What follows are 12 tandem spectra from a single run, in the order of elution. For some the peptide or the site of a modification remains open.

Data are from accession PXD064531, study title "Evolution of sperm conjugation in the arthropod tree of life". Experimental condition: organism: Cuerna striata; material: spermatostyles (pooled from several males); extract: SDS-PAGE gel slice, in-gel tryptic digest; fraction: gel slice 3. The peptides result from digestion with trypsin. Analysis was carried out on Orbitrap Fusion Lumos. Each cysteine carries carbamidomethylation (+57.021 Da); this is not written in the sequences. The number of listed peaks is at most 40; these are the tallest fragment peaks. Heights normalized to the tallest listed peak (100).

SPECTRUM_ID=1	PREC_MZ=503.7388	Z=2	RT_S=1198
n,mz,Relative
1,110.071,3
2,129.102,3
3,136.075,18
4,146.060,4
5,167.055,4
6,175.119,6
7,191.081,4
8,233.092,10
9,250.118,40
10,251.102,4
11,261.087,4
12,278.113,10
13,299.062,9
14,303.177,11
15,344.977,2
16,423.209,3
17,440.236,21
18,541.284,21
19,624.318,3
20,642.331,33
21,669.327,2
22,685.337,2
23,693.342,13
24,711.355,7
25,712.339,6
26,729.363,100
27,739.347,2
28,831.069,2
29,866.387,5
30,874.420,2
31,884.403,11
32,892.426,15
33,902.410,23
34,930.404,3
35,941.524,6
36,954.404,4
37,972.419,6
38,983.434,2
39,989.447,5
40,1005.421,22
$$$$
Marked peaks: 175.119: y1 +R | 303.177: y3 +GA | 440.236: y4 +H | 541.284: y5 +T | 642.331: y6 +T | 729.363: y7 +S | 892.426: y8 +Y | 278.113: b2 +NY | 423.209: y4-NH3 | 624.318: y6-H2O | 711.355: y7-H2O | 712.339: y7-NH3 | 874.420: y8-H2O | 261.087: b2-NH3 | 250.118: a2 | 233.092: internal YS-H2O | 251.102: internal YS | 110.071: H immonium | 136.075: Y immonium
Proposed peptide: NYSTTHGAR - very strong
Modified residues: none
Formula: C41H63N15O15
Precursor mass error: +0.2 ppm

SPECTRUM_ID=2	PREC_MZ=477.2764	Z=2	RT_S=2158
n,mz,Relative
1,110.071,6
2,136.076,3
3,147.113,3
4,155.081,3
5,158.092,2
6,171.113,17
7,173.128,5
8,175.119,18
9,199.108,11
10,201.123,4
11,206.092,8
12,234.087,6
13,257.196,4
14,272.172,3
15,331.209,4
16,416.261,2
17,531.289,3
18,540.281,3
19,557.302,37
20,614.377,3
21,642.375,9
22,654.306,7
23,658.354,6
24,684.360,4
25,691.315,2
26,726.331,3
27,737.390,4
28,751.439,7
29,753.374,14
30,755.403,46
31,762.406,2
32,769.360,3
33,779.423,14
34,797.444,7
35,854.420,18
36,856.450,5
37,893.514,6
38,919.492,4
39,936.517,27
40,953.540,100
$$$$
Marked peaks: 175.119: y1 +R | 684.360: y5 | 797.444: y6 +L | 642.375: b5 | 158.092: y1-NH3 | 762.406: b6-NH3 | 614.377: a5 | 953.540: precursor | 110.071: H immonium
Proposed peptide: RLQIMHR - strong
Modified residues: none
Formula: C40H72N16O9S
Precursor mass error: -0.7 ppm

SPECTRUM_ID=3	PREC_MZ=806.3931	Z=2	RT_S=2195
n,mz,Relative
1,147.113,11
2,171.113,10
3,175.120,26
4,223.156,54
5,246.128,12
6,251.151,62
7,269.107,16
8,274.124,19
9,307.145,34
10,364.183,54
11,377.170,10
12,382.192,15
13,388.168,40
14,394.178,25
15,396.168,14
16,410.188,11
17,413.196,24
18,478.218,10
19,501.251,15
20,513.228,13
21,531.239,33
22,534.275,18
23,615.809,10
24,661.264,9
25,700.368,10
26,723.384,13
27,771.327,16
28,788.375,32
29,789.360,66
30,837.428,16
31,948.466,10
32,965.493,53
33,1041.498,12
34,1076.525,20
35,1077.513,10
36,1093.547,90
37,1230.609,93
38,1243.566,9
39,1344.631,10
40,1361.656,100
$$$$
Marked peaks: 175.120: y1 +R | 723.384: y7 | 837.428: y8 +N | 965.493: y9 +Q | 1093.547: y10 +Q | 1230.609: y11 +H | 615.809: y11^2 | 1361.656: y12 +M | 251.151: b2 +HL | 382.192: b3 +M | 948.466: y9-NH3 | 1076.525: y10-NH3 | 1344.631: y12-NH3 | 364.183: b3-H2O | 501.251: b4-H2O | 223.156: a2 | 171.113: internal VA | 269.107: internal MH
Proposed peptide: HLMHQQNSAGYVAR - very strong
Modified residues: none
Formula: C68H106N24O20S
Precursor mass error: -1.2 ppm

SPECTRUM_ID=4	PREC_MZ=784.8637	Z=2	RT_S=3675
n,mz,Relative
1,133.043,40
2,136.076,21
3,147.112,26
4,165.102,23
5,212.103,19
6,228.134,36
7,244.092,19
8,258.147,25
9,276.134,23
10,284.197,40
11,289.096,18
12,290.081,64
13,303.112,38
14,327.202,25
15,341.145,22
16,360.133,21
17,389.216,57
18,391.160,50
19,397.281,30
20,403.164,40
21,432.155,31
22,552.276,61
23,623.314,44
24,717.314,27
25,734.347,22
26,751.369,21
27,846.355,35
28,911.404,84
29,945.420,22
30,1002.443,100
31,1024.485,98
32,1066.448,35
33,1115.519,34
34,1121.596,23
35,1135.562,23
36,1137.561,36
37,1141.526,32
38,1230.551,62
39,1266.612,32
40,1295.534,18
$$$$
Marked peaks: 147.112: y1 +K | 389.216: y4 +GGQ | 552.276: y5 +Y | 623.314: y6 +A | 751.369: y7 +Q | 911.404: y8 +C | 1024.485: y9 +L | 1137.561: y10 +I | 1266.612: y11 +E | 303.112: b3 +AAC | 432.155: b4 +E | 258.147: y2-NH3 | 734.347: y7-NH3 | 289.096: internal CQ | 290.081: internal CE | 360.133: internal CQA | 403.164: internal CEI | 133.043: C(cam) immonium | 136.076: Y immonium
Proposed peptide: AACEILCQAYGGQK - very strong
Modified residues: only the fixed ones
Formula: C65H105N19O22S2
Precursor mass error: +0.3 ppm

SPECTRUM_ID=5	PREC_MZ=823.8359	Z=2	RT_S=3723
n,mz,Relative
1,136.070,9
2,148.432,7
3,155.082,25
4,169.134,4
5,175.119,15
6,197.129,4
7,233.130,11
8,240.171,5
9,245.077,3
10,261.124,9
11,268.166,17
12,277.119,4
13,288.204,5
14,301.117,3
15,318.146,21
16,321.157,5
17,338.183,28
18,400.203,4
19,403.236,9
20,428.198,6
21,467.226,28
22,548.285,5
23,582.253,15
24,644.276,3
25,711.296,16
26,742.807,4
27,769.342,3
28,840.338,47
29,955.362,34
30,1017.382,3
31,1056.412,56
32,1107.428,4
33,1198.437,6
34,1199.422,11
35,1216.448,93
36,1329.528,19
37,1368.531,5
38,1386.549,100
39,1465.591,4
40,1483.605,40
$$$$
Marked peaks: 175.119: y1 +R | 338.183: y2 +Y | 467.226: y3 +E | 582.253: y4 +D | 711.296: y5 +E | 840.338: y6 +E | 955.362: y7 +D | 1056.412: y8 +T | 1216.448: y9 +C | 1329.528: y10 +L | 1386.549: y11 +G | 1483.605: y12 +P | 261.124: b2 +YP | 318.146: b3 +G | 321.157: y2-NH3 | 1198.437: y9-H2O | 1199.422: y9-NH3 | 1368.531: y11-H2O | 1465.591: y12-H2O | 233.130: a2 | 155.082: internal PG | 245.077: internal DE | 268.166: internal PGL | 428.198: internal PGLC | 644.276: internal PGLCTD
Proposed peptide: YPGLCTDEEDEYR - very strong
Modified residues: only the fixed ones
Formula: C69H99N17O28S
Precursor mass error: +0.4 ppm

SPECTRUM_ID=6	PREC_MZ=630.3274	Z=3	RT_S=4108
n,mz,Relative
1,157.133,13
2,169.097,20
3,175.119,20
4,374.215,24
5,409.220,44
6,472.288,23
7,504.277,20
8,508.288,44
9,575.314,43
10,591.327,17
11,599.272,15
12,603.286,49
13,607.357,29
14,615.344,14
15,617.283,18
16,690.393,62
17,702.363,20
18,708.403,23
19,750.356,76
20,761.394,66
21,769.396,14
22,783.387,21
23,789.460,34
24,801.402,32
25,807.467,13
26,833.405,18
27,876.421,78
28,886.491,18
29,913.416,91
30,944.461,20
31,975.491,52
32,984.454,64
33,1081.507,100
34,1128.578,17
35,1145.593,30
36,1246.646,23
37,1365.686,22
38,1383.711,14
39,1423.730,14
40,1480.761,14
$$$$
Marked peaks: 175.119: y1 +R | 504.277: y4 +EVT | 575.314: y5 +A | 761.394: y6 +W | 876.421: y7 +D | 975.491: y8 +V | 1145.593: y10 +GI | 1246.646: y11 +T | 1383.711: y12 +H | 1480.761: y13 +P | 409.220: b4 | 801.402: b8 | 1128.578: b11 +IVD | 1365.686: y12-H2O | 783.387: b8-H2O | 157.133: a2
Proposed peptide: AIHSPHTGIVDWAEVTR - very strong
Modified residues: none
Formula: C84H129N25O25
Precursor mass error: +0.6 ppm

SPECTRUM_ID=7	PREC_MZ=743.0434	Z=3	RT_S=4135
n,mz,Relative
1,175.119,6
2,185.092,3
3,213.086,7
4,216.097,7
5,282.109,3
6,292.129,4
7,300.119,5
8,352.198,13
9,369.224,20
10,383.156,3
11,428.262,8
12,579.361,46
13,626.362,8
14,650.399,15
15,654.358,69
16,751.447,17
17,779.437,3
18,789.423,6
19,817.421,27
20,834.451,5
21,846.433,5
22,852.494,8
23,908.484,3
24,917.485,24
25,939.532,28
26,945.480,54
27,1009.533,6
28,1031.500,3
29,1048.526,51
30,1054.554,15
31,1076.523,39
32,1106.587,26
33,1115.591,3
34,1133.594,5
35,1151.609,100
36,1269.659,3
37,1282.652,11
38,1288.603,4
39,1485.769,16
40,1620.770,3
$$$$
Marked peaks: 175.119: y1 +R | 369.224: y3 +PP | 579.361: y5 +PL | 650.399: y6 +A | 751.447: y7 +T | 852.494: y8 +T | 939.532: y9 +S | 1054.554: y10 +D | 1151.609: y11 +P | 1282.652: y12 +M | 428.262: b4 | 654.358: b6 +PE | 817.421: b7 +Y | 945.480: b8 +Q | 1076.523: b9 +M | 1288.603: b11 +PD | 352.198: y3-NH3 | 1133.594: y11-H2O | 626.362: a6 | 789.423: a7 | 917.485: a8 | 1048.526: a9 | 185.092: internal SP | 213.086: internal PD | 282.109: internal PDS-H2O | 292.129: internal YQ | 300.119: internal PDS
Proposed peptide: RLASPEYQMPDSTTAPLPPR - very strong
Modified residues: none
Formula: C97H155N27O31S
Precursor mass error: -0.9 ppm

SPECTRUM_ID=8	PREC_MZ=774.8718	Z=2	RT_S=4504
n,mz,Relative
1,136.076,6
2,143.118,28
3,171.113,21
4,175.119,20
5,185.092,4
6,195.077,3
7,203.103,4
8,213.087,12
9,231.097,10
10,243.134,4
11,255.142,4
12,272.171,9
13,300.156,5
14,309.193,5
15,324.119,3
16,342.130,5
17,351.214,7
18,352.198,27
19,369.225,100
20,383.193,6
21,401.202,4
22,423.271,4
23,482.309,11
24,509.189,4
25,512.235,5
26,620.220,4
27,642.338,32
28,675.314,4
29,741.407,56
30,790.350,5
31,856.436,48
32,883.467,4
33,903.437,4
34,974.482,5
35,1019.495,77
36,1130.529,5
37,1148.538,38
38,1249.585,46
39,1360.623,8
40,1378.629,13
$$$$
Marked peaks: 175.119: y1 +R | 272.171: y2 +P | 369.225: y3 +P | 482.309: y4 +I | 642.338: y5 +C | 741.407: y6 +V | 856.436: y7 +D | 1019.495: y8 +Y | 1148.538: y9 +E | 1249.585: y10 +T | 1378.629: y11 +E | 171.113: b2 +GI | 300.156: b3 +E | 401.202: b4 +T | 255.142: y2-NH3 | 351.214: y3-H2O | 352.198: y3-NH3 | 1130.529: y9-H2O | 1360.623: y11-H2O | 383.193: b4-H2O | 512.235: b5-H2O | 143.118: a2 | 203.103: internal ET-CO | 213.087: internal ET-H2O | 231.097: internal ET | 243.134: internal IE | 509.189: internal TEYD | 136.076: Y immonium
Proposed peptide: GIETEYDVCIPPR - weak; else GLETEYDVCIPPR - weak
These differ only by I and L, which have the same mass.

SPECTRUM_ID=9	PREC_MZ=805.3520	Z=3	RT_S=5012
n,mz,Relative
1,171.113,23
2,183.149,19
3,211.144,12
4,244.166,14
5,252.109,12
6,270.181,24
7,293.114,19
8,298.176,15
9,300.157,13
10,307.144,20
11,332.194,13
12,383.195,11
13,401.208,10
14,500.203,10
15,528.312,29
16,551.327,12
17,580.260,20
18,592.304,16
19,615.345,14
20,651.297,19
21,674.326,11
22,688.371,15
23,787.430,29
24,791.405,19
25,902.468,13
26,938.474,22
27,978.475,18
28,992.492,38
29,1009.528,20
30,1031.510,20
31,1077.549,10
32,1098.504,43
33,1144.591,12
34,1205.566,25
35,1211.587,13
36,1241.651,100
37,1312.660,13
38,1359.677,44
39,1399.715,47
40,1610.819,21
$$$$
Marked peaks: 307.144: y2 +CK | 580.260: y4 +CI | 651.297: y5 +A | 300.157: b3 +EGI
Proposed peptide: EGICGSCSMNIGGVNNLACICK - weak

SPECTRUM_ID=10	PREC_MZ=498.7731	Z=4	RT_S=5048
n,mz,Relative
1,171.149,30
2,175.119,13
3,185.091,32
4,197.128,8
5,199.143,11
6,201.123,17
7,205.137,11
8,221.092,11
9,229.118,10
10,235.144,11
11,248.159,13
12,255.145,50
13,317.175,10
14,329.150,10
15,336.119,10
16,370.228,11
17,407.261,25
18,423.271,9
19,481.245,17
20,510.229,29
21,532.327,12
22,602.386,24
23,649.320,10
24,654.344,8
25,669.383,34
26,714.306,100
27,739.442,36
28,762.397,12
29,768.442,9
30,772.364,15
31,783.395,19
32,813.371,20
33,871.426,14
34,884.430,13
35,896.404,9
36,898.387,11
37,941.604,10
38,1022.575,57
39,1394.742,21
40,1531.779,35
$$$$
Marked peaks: 248.159: y2 +TK | 602.386: y6 | 739.442: y7 +H | 370.228: y7^2 | 1022.575: y9 +PW | 1394.742: y13 | 1531.779: y14 +H | 199.143: b2 +VV | 201.123: y4-NH3^2 | 171.149: a2
Proposed peptide: VVYVHGSIDPWHALGITK - strong
Modified residues: none
Formula: C94H142N24O24
Precursor mass error: +0.2 ppm

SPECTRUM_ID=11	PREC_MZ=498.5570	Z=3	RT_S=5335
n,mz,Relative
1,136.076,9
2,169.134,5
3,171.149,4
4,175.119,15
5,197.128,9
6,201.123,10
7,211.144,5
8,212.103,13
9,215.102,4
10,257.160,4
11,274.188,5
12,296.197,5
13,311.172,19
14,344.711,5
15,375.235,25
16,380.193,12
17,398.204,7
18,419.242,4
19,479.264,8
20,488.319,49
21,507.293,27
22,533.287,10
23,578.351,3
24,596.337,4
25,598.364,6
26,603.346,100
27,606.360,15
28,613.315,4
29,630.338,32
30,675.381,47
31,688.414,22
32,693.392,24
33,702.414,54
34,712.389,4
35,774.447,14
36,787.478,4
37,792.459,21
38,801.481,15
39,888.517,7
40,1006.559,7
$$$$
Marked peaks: 175.119: y1 +R | 419.242: y3 +LM | 533.287: y4 +N | 630.338: y5 +P | 613.315: y5-NH3 | 136.076: Y immonium
Proposed peptide: MSYYGFDPNLMR - strong
Modified residues: none
Formula: C67H96N16O19S2
Precursor mass error: +0.8 ppm
Likely interfering peptide: VPVPNVSVVDLTVR [z=3] - 197.128: b2 | 274.188: y2 | 296.197: b3 | 375.235: y3 | 488.319: y4 | 507.293: b5 | 603.346: y5 | 606.360: b6 | 693.392: b7 | 702.414: y6 | 792.459: b8 | 801.481: y7 | 888.517: y8 | 1006.559: b10

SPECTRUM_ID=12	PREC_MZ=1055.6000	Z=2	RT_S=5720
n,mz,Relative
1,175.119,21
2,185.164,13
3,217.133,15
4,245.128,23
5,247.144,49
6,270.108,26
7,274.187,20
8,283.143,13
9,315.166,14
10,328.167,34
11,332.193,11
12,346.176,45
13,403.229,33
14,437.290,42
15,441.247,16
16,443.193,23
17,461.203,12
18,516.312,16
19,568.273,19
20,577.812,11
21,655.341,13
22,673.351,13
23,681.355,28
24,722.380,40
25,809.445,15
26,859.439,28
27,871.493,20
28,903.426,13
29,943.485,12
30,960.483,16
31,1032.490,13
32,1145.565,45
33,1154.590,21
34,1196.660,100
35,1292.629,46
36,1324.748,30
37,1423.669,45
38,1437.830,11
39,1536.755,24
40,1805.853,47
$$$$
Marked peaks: 332.193: y3 +NAK | 403.229: y4 +A | 516.312: y5 +I | 871.493: y9 | 1196.660: y12 +PID | 1324.748: y13 +K | 1437.830: y14 +I | 673.351: b6 | 315.166: y3-NH3 | 655.341: b6-H2O | 185.164: a2 | 346.176: internal PFT | 461.203: internal DPFT | 568.273: internal PIDGAN
Proposed peptide: VLDPFTIKPIDGANIIANAK - strong
Modified residues: none
Formula: C97H160N24O28
Precursor mass error: +1.0 ppm